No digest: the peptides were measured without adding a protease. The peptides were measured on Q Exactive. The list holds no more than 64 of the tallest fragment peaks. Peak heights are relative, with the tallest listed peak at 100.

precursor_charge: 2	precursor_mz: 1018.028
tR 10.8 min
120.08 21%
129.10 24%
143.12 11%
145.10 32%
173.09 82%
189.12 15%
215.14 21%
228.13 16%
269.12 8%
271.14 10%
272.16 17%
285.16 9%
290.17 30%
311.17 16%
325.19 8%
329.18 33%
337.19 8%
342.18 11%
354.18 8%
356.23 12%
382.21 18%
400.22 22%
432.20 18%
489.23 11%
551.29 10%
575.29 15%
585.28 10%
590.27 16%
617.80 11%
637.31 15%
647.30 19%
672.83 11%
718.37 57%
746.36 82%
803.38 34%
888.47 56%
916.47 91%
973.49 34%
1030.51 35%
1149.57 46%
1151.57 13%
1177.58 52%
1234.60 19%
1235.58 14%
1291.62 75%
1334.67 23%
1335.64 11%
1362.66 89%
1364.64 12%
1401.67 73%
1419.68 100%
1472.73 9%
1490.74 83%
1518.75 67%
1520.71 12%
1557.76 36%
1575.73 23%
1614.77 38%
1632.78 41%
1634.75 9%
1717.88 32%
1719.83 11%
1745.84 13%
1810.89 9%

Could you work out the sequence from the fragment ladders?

A neutral mass of 2034.041 Da follows from the precursor at m/z 1018.028 with charge 2+.

The b-ion series, read from the N-terminus, with a start of 1.007 (one proton):
b? 432.20: +431.19 = residues not identified by this step
b? 489.23: +57.03 = G
b? 590.27: +101.04 = T
b? 647.30: +57.03 = G
b? 746.36: +99.06 = V
b? 803.38: +57.02 = G
b? 916.47: +113.09 = L/I
b? 973.49: +57.02 = G
b? 1030.51: +57.02 = G
b? 1177.58: +147.07 = F
b? 1234.60: +57.02 = G
b? 1291.62: +57.02 = G
b? 1362.66: +71.04 = A
b? 1419.68: +57.02 = G
b? 1518.75: +99.07 = V
b? 1632.78: +114.03 = tentatively N, or G + G
Step from the last b ion to MH+ less water: 384.26 = residues not identified by this step

Partial sequence: [gap 431.19]GTGVGLGGFGGAGV[gap 114.03][gap 384.26]. L is written for L/I.

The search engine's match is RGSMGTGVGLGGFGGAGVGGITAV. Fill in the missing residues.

431.19: RGSM, 431.195 by calculation
114.03: GG, 114.043 by calculation
384.26: ITAV, 384.237 by calculation
Peptide mass: 2034.032 Da (calculated).

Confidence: 0.99
What each peak is: 1419.68 is b17; 916.47 is b10; 1362.66 is b16; 1490.74 is a18; 173.09 is internal-TA; 746.36 is b8; 1291.62 is b15; 1401.67 is b17-H2O; 1518.75 is b18; 718.37 is a8; 888.47 is a10; 1177.58 is b13; 1632.78 is b20; 1614.77 is b20-H2O; 1557.76 is b19-H2O; 1030.51 is b12; 803.38 is b9; 973.49 is b11; 329.18 is internal-GGIT; 145.10 is internal-TA-CO; 290.17 is y3; 120.08 is Imm-F; 215.14 is internal-IT; 1234.60 is b14; 647.30 is b7; 432.20 is b4; 272.16 is y3-H2O; 590.27 is b6; 228.13 is internal-GLG; 637.31 is b15-H2O++; 189.12 is y2; 489.23 is b5; 617.80 is b14++; 672.83 is b16-H2O++; 271.14 is internal-GVGG; 285.16 is internal-GLGG